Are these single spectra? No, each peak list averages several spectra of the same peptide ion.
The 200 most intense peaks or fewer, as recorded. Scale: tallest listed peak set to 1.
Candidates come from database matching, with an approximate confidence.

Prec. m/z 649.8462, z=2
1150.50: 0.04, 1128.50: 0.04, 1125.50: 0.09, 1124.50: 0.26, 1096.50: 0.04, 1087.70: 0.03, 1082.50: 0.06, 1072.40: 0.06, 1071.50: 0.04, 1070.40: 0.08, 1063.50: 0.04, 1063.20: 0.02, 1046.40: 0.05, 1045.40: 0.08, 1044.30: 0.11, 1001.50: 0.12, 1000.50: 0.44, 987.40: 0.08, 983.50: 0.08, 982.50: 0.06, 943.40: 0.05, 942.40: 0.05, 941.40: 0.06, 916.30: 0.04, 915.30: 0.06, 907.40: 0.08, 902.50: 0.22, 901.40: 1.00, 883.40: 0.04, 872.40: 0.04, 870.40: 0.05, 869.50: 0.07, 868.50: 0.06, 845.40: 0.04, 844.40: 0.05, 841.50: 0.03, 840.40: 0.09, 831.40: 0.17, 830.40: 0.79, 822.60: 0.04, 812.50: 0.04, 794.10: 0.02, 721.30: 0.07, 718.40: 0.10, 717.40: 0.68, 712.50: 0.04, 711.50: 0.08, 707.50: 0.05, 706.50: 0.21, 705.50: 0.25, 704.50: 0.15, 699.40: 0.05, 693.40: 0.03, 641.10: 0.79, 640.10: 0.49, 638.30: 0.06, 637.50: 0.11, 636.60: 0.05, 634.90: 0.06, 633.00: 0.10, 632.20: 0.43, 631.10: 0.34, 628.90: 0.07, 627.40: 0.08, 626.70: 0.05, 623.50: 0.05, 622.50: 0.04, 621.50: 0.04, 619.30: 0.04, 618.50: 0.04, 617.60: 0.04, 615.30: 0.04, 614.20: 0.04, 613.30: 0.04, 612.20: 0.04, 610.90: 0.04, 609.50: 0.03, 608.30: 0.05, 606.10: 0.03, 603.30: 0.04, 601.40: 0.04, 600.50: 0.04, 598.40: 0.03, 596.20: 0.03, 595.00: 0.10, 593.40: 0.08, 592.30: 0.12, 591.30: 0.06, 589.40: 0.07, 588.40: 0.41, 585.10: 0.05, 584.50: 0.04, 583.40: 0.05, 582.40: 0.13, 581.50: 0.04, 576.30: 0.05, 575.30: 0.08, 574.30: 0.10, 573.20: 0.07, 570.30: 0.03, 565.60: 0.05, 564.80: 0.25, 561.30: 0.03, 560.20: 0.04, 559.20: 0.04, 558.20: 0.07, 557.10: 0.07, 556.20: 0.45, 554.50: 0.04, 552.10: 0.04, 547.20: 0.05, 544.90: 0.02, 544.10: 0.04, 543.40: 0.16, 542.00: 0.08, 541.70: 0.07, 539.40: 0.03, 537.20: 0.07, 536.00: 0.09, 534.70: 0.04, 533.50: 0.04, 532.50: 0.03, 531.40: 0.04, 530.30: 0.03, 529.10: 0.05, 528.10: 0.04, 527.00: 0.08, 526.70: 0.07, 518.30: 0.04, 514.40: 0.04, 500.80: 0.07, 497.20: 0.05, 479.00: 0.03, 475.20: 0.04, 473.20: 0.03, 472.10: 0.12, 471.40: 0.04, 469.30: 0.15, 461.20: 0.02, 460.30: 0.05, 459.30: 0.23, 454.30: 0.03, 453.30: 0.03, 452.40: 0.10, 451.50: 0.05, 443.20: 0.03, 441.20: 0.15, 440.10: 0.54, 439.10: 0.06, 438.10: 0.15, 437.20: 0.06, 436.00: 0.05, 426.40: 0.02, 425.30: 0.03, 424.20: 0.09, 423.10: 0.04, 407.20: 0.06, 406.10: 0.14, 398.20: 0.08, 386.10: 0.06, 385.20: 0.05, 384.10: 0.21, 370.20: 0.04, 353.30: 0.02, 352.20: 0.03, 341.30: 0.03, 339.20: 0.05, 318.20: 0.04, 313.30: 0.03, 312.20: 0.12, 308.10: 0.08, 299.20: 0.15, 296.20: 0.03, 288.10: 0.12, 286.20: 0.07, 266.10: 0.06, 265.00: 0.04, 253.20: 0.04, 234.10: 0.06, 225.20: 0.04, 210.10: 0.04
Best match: GLQVALEEFHR (99%)
Formula: C58H91N17O17
Residues whose order the peaks leave open: G1-L2
Fragment ions: y2 (312.20), y3 (459.30), y4 (588.40), y5 (717.40), y6 (830.40), y7 (901.40), y8 (1000.50), y9++ (564.80), b3 (299.20), b4 (398.20), b5 (469.30), b6 (582.40), b7 (711.50), b8 (840.40), b10 (1124.50), y4-H2O (570.30), y8-H2O (982.50), b7-H2O (693.40), precursor-H2O++ (641.10), y3 iso1 (460.30), b6 iso1 (583.40), y4 iso1 (589.40), b7 iso1 (712.50), y5 iso1 (718.40), y6 iso1 (831.40), b8 iso1 (841.50), y7 iso1 (902.50), y8 iso1 (1001.50), b10 iso1 (1125.50)

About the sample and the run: The material is from Rattus norvegicus. For these spectra the fragmentation method was CID. Fragments were measured at unit resolution, so match them within 0.5 m/z.